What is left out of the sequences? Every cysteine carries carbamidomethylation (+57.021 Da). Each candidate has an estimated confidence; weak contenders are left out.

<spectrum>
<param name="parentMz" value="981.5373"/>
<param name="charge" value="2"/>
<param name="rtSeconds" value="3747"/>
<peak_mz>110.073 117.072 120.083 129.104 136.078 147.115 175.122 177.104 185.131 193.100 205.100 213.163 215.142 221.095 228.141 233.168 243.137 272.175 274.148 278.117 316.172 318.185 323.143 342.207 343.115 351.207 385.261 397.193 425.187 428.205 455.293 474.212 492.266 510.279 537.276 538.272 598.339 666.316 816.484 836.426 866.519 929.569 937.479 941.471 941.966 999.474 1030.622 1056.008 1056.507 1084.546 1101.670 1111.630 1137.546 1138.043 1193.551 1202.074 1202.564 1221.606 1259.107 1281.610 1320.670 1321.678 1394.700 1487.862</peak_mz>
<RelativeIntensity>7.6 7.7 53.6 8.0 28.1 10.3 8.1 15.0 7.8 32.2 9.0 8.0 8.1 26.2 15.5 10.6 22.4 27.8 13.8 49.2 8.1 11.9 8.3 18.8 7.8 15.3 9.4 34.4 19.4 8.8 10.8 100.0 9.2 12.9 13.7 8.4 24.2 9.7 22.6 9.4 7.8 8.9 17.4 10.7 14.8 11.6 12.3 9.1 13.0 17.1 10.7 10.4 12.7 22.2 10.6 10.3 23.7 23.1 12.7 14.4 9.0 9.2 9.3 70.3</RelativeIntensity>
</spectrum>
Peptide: ELVLLLTENIDDNGYLK (prob. 0.90)
Modifications: none | Formula: C88H144N20O30 | Protein: RNA polymerase factor sigma-54 (rpoN, A0AAW9K617) | Observed mass: 1961.060 Da | Residues the ladder does not order: E1-L2, T7-N9, I10-L16
Peak assignments: 129.10: y(1)-H2O; 136.08: imm. Y; 147.12: y(1); 215.14: a(2); 243.14: b(2); 342.21: b(3); 455.29: b(4); 937.48: y(8); 1281.61: y(11); 1394.70: y(12)

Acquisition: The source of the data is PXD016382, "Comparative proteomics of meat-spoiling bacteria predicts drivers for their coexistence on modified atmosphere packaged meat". Sample details: material: bacterial cells; medium: meat simulation medium; time: exponential growth phase. Digested with trypsin. Acquisition: HCD on Q Exactive HF-X.